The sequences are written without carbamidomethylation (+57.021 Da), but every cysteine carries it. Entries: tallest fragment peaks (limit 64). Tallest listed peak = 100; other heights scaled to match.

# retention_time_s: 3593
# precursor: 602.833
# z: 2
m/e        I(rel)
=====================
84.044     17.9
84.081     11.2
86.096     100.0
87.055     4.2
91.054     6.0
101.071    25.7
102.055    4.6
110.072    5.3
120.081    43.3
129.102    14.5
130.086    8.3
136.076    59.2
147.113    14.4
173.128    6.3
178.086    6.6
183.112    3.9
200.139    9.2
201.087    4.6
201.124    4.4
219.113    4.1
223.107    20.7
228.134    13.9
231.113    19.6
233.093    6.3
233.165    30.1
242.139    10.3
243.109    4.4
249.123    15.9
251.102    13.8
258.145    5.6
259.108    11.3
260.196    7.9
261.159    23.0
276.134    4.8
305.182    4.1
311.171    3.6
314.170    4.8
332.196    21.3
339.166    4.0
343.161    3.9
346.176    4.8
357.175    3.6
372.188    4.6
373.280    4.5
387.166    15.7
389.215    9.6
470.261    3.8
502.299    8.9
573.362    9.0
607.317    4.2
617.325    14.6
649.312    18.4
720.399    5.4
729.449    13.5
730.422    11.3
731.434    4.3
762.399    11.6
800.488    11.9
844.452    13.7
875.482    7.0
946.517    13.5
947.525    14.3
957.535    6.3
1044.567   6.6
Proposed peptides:
1. EFQAGVAEIIK: 0.99
Chemical formula: C55H89N13O17
Theoretical neutral mass: 1203.6499 Da
Share of listed intensity explained: 44%
Cleavages seen: 6 of 10
From protein: 3-dehydroquinate synthase (aroB, P56081)
Ion assignments:
mz,ion
147.113,y1
260.196,y2
373.280,y3
573.362,y5
729.449,y7
800.488,y8
129.102,y1-H2O
130.086,y1-NH3
259.108,b2-H2O
387.166,b3-H2O
102.055,a1
249.123,a2
228.134,AGV internal
314.170,AEI internal
357.175,GVAE internal
84.044,immonium E-H2O
84.081,immonium K-NH3
86.096,immonium L/I
101.071,immonium Q
120.081,immonium F

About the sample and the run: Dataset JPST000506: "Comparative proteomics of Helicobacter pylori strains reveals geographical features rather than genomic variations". Experimental condition: organism: Helicobacter pylori. Digestion enzyme: trypsin.